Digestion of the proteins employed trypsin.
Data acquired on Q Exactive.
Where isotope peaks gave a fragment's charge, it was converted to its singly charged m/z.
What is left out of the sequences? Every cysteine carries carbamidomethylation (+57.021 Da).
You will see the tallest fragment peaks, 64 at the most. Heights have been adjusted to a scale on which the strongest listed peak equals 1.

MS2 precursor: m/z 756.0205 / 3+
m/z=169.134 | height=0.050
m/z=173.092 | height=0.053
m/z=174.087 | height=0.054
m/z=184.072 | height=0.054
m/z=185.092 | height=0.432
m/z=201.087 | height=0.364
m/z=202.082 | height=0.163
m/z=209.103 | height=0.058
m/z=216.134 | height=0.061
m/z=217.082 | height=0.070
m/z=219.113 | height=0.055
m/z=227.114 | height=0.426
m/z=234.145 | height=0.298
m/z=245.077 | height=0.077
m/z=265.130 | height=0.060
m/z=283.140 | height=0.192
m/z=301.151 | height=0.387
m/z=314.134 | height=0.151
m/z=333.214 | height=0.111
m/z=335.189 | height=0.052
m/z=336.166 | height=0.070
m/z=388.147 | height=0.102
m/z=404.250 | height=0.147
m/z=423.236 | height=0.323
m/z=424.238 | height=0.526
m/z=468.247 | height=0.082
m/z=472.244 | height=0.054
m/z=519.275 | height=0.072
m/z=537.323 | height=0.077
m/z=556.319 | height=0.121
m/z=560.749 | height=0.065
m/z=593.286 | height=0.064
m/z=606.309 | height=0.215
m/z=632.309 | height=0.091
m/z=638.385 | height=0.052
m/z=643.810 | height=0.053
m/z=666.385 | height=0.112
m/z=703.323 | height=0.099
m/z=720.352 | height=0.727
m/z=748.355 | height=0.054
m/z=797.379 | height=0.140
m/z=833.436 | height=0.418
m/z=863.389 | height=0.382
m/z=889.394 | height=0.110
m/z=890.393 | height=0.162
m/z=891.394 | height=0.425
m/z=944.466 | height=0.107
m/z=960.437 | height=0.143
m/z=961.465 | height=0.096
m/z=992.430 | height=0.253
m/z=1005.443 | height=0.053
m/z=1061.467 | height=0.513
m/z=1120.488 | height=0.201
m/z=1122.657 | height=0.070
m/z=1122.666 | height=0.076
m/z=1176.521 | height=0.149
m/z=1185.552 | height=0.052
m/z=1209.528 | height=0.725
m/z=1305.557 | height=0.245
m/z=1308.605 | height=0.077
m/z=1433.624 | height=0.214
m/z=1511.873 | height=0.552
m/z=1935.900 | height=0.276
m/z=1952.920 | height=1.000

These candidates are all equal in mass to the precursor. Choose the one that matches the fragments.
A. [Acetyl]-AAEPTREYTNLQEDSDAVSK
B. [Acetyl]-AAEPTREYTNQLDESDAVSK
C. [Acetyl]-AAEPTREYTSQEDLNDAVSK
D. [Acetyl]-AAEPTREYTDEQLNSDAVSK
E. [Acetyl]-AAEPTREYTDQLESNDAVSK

The answer is [Acetyl]-AAEPTREYTDEQLNSDAVSK, option D.

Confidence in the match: high
Identified fragments:
ion	m/z
b2	185.092
y2-H2O	216.134
y2	234.145
b3	314.134
y3	333.214
int(NSDA)	388.147
y4	404.250
y9-H2O++	472.244
y5	519.275
y6	606.309
y7-NH3	703.323
y7	720.352
b7	797.379
y8	833.436
y9-NH3	944.466
b8	960.437
b10	1176.521
b11	1305.557
b12	1433.624
y17-NH3	1935.900
y17	1952.920